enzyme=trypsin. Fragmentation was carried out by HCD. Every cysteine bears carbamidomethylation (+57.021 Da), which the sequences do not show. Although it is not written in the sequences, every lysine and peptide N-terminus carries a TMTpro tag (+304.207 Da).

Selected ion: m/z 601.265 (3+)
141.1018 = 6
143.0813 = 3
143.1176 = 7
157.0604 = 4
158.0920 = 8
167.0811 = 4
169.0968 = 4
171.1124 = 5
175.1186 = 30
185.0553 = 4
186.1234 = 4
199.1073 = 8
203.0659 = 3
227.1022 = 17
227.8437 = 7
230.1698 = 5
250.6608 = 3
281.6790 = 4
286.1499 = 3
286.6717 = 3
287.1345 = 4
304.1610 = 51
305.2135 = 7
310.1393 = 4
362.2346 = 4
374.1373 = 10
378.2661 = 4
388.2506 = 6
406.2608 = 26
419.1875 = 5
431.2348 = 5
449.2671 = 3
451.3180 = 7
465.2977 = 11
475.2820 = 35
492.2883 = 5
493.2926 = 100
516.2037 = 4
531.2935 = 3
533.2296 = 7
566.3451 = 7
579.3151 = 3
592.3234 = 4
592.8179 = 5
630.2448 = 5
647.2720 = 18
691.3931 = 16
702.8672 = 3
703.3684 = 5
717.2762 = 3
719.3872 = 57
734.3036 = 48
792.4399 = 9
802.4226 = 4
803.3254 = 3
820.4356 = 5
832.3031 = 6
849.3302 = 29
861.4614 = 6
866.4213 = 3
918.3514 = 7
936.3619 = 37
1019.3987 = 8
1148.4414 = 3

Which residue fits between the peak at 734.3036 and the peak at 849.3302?
Between the peaks lies a gap of 115.0266, matching asparagine (N) with deamidation, for which the residue mass is 115.0269.

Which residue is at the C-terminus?
R, that is, arginine.

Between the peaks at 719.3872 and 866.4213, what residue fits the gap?
For a gap of 147.0341, the match is methionine (M) with oxidation, with residue mass 147.0354.

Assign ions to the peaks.
y1 +R = 175.12, y2 +E = 304.16, y3 +D = 419.19, y4 +N = 533.23, y5 +N = 647.27, y6 +S = 734.30, y7 +N[Deamidated] = 849.33, y8 +S = 936.36, b1 +T = 406.26, b2 +S = 493.29, b4 +PE = 719.39, b5 +M[Oxidation] = 866.42, y1-NH3 = 158.09, y2-H2O = 286.15, y2-NH3 = 287.13, y4-NH3 = 516.20, y5-NH3 = 630.24, y6-NH3 = 717.28, y7-NH3 = 832.30, y8-H2O = 918.35, y9-CH4SO = 1019.40, y10-CH4SO = 1148.44, b2-H2O = 475.28, b5-CH4SO = 802.42, a1 = 378.27, a2 = 465.30, a4 = 691.39, int SN[Deamidated]-H2O = 185.06, int PE-CO = 199.11, int SN[Deamidated] = 203.07, int PE = 227.10, int PEM[Oxidation] = 374.14, cleaved tag = 305.21

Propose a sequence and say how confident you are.
TSPEM[Oxidation]SN[Deamidated]SNNDER
Reliability: 0.99

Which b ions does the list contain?
b1, b2, b4 and b5.

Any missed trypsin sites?
Zero missed sites.

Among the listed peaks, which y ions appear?
y1, y2, y3, y4, y5, y6, y7 and y8.